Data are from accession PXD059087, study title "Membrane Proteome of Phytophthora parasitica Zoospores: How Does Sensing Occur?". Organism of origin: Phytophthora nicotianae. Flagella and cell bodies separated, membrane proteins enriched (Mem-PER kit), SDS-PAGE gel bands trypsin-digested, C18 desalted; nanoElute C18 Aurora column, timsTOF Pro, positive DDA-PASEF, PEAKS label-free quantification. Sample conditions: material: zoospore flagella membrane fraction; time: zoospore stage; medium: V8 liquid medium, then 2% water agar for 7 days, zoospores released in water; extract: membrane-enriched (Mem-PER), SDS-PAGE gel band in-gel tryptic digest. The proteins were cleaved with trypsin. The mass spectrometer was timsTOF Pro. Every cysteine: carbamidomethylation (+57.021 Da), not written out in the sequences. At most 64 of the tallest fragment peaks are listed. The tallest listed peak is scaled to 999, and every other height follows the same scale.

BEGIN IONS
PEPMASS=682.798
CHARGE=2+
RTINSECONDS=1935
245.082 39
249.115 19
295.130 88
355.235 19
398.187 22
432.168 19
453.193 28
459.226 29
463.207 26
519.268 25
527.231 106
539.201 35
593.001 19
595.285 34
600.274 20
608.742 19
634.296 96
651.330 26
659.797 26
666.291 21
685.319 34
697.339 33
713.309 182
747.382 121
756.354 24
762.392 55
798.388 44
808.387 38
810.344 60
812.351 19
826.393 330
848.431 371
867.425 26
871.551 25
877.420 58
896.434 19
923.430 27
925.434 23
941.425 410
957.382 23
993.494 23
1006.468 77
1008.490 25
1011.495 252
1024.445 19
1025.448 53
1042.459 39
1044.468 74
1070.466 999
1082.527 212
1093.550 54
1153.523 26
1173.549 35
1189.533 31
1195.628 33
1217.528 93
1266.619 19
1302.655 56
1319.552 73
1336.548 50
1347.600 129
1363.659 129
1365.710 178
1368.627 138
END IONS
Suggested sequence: M[Oxidation]IHEWIDEFE
Est. probability: 85%
Close rivals: MIH[Oxidation]EWIDEFE - 10%
Modified residues: oxidation on M1; Molecular formula: C62H85N13O20S; Residues the ladder does not order: M1-H3
What each peak is (best match): b(8) 1070.47, b(7) 941.43, b(6) 826.39, b(5) 713.31, b(4) 527.23, b(9) 1217.53, y(2) 295.13, b(8)-CH4SO 1006.47, b(7)-CH4SO 877.42, b(6)-CH4SO 762.39, b(6)-H2O 808.39, y(4) 539.20, a(5) 685.32, a(9) 1189.53, int HEW 453.19, b(3) 398.19